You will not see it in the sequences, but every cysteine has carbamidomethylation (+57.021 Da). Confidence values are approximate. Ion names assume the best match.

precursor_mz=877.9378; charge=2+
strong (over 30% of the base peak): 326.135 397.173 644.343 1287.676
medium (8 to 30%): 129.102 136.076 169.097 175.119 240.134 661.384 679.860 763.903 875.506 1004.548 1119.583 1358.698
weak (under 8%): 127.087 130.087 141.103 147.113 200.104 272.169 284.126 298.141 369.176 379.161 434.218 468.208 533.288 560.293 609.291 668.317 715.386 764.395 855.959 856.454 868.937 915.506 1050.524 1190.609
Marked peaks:
  175.119 y(1) +R
  434.218 y(3) +VC
  533.288 y(4) +V
  661.384 y(5) +K
  875.506 y(7) +TI
  1004.548 y(8) +E
  1119.583 y(9) +D
  560.293 y(9)^2+
  1190.609 y(10) +A
  1287.676 y(11) +P
  644.343 y(11)^2+
  1358.698 y(12) +A
  679.860 y(12)^2+
  715.386 y(13)^2+ +A
  763.903 y(14)^2+ +P
  326.135 b(3) +(+42.01)-GEP
  397.173 b(4) +A
  468.208 b(5) +A
  379.161 b(4)-18
  298.141 a(3)
  369.176 a(4)
  868.937 prec-18^2+
  141.103 int. PA-28
  169.097 int. PA
  240.134 int. PAA
  284.126 int. PAD
Top candidate: (+42.01)-GEPAAPADETIKVVCR
Posterior probability: 99%
Formula: C74H123N21O26S
Theoretical neutral mass: 1753.8669 Da
Matched intensity: 83%
Backbone bonds with an ion: 12 of 15
Protein: Kinesin-like protein (DPMN_149554, A0A9D4FG70)
Position in protein: 2-17
Organism: Dreissena polymorpha
Neutral mass: 1753.861 Da

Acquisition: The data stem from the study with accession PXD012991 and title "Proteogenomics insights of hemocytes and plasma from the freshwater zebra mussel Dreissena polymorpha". Source organism: Dreissena polymorpha. The digest was prepared with trypsin. The measurements were made on Q Exactive.